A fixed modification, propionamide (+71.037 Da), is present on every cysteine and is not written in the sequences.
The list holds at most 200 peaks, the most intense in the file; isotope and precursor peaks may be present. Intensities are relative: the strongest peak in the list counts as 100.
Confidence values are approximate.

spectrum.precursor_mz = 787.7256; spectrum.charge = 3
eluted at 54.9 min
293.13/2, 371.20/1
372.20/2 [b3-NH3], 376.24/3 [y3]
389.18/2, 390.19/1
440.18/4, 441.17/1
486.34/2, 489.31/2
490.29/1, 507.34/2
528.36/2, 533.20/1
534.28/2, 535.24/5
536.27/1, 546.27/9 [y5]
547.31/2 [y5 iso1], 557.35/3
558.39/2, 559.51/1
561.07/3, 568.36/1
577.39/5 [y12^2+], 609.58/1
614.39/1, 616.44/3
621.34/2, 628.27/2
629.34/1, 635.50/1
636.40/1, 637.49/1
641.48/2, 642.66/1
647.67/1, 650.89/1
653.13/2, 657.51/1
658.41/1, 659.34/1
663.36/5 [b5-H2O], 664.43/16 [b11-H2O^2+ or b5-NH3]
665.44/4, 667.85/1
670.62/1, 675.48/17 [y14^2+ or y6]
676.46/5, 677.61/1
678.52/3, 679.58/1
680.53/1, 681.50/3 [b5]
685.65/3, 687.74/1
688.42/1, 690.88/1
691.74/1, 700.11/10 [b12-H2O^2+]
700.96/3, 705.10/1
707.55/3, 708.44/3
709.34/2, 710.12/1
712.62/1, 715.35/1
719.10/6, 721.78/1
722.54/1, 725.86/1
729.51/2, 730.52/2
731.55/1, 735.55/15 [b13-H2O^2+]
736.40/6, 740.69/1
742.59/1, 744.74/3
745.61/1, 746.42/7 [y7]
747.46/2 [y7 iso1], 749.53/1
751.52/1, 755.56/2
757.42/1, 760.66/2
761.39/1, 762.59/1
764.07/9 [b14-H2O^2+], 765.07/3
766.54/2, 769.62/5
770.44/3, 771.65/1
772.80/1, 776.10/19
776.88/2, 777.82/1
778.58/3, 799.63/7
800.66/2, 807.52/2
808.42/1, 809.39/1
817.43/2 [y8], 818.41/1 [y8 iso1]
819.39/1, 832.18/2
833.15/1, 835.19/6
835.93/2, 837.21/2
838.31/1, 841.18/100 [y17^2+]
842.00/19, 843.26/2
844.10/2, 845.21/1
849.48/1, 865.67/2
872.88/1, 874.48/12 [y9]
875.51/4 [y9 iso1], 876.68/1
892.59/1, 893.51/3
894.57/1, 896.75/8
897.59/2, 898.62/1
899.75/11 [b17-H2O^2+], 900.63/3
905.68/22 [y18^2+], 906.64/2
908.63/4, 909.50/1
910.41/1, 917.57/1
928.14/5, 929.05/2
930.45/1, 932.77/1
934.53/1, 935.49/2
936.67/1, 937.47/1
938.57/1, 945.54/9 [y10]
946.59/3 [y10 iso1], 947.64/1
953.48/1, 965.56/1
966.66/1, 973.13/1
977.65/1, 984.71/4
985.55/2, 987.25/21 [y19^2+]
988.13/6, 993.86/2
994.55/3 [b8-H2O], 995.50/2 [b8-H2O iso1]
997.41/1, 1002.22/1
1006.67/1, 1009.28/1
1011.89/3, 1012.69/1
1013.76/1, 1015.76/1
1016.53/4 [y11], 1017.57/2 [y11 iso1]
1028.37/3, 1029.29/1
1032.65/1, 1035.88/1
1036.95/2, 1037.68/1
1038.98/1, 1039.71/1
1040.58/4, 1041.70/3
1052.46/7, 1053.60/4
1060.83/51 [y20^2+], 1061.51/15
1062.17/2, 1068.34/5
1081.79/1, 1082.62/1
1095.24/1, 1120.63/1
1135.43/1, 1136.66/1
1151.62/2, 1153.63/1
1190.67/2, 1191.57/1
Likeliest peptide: QIFYEPFSPVHAAGAAEGISNR
Estimated confidence: 99%
Theoretical neutral mass: 2360.1549 Da; Precursor mass error: +0.0 ppm; Backbone bonds with an ion: 12 of 21

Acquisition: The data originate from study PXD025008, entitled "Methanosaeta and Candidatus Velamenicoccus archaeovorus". The proteins had been digested by trypsin. Spectra from LTQ Orbitrap Velos, fragmentation method CID. Low-resolution MS/MS; allow 0.5 m/z on fragment masses.